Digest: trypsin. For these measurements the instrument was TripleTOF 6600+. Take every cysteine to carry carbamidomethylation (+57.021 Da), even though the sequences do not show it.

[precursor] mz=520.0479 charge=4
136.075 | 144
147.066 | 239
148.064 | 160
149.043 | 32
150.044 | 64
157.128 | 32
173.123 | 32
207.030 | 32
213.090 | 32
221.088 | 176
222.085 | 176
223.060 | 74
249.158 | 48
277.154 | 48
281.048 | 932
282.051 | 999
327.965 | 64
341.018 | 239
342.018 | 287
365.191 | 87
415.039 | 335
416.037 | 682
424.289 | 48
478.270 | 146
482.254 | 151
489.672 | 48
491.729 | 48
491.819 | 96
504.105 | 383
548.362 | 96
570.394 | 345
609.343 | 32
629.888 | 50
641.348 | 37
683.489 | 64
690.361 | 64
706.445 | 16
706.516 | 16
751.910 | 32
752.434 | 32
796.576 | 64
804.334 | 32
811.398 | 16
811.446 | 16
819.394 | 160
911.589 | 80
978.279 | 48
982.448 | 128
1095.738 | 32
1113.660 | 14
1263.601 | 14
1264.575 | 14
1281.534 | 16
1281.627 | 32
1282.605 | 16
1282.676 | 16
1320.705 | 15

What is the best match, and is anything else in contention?
LHNIPDEYLADLLPVVKK
Confidence: 99%
Also possible: n/a

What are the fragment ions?
136.075 Imm-Y | 365.191 b3 | 424.289 PVVK internal | 478.270 b4 | 491.729 b8++ | 491.819 y9++ | 548.362 y10++ | 570.394 y5 | 629.888 y11++ | 683.489 y6 | 690.361 b6 | 751.910 y13++ | 796.576 y7 | 819.394 b7 | 911.589 y8 | 982.448 b8 | 1263.601 b11-H2O | 1264.575 b11-NH3 | 1281.627 b11

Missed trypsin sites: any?
The chain stayed uncut after K17, which makes 1.

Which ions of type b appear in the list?
b3, b4, b6, b7, b8 and b11.

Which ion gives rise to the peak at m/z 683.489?
mz=683.489; ion=y6; description=the last 6 residues (LPVVKK), charge 1+